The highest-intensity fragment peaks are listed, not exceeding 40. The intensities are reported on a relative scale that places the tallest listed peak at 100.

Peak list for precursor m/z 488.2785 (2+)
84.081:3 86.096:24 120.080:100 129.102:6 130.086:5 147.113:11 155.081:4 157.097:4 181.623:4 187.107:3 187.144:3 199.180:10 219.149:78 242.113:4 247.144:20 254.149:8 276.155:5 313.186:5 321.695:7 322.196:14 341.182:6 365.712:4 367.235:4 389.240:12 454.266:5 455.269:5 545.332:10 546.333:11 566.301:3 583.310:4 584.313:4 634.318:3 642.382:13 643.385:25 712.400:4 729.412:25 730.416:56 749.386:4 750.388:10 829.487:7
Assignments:
mz,ion
147.113,y1 +K
276.155,y2 +E
389.240,y3 +L
545.332,y5 +GV
642.382,y6 +P
321.695,y6 2+
729.412,y7 +S
247.144,b2 +FV
129.102,y1-H2O
130.086,y1-NH3
219.149,a2
155.081,int PG
157.097,int GV
187.107,int VS
242.113,int SPG
254.149,int PGV
341.182,int VSPG
367.235,int PGVL
84.081,imm(K-NH3)
86.096,imm(L/I)
120.080,imm(F)
Best match: FVSPGVLEK, probability 0.99
Calculated mass: 974.5437 Da
Precursor mass error: -1.3 ppm
Share of listed intensity explained: 66%
Backbone bonds with an ion: 6 of 8
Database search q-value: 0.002
Measured neutral mass: 974.542 Da
Order not fixed by the main ion series: F1-V2, G5-V6

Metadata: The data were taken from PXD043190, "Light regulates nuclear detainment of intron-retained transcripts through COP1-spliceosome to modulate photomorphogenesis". The material is from Arabidopsis thaliana. Conditions of this sample: genotype: DCS1 overexpression (YFP tag); treatment: immunoprecipitation bait DCS1 (YFP tag). Proteins were proteolysed with trypsin. Instrument: Orbitrap Fusion; fragmentation: HCD.